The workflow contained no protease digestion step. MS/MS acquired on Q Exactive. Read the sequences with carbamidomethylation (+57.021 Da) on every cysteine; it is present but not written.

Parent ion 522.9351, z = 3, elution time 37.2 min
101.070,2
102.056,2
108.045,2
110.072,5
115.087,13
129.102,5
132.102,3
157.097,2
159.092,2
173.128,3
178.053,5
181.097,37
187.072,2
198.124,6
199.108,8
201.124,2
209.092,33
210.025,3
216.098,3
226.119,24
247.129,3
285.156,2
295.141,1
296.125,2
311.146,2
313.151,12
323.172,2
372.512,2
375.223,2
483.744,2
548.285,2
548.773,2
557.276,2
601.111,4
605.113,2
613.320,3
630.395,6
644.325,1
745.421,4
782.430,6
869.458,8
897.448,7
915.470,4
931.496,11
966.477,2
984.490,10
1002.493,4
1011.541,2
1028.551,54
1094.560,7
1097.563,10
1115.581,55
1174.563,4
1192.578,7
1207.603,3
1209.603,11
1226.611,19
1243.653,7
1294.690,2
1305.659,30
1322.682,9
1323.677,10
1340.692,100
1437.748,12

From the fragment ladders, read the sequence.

The neutral mass calculated from the precursor m/z 522.9351 and charge 3+ is 1565.783 Da.

Reading from the C-terminal end, the y series starts at water plus a proton (19.018):
y1 132.102: +113.084 = L/I
y2 247.129: +115.027 = D
y3 375.223: +128.094 = K
y5 630.395: +255.172 = a gap consistent with R + V
y6 745.421: +115.026 = D
y7 931.496: +186.075 = W
y8 1028.551: +97.055 = P
y9 1115.581: +87.030 = S
y10 1243.653: +128.072 = Q
y11 1340.692: +97.039 = P
y12 1437.748: +97.056 = P
From the last y ion to the whole peptide (MH+): 129.04 = E

Combined: EPPQSPWD<gap 255.172>KDL. These steps give only the mass of each gap. L stands for leucine or isoleucine, which have the same mass.

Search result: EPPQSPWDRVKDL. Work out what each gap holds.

RV accounts for the 255.172 gap (calc. 255.170).
The whole peptide comes to 1565.784 Da, against 1565.783 measured.

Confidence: near certain, 99%
What each peak is:
imm Q 101.070
a1 102.056
y1 132.102
imm W 159.092
int PQ-28 198.124
a2 199.108
b2-18 209.092
int QS 216.098
int PQ 226.119
y2 247.129
int PQS-18 295.141
int PQS 313.151
int PPQ 323.172
y3 375.223
y10-18^2+ 613.320
y5 630.395
y6 745.421
int PWDRVK 782.430
y7 931.496
y8 1028.551
y9-18 1097.563
y9 1115.581
b10-18 1174.563
b10 1192.578
y10-17 1226.611
y10 1243.653
y11-18 1322.682
y11-17 1323.677
y11 1340.692
y12 1437.748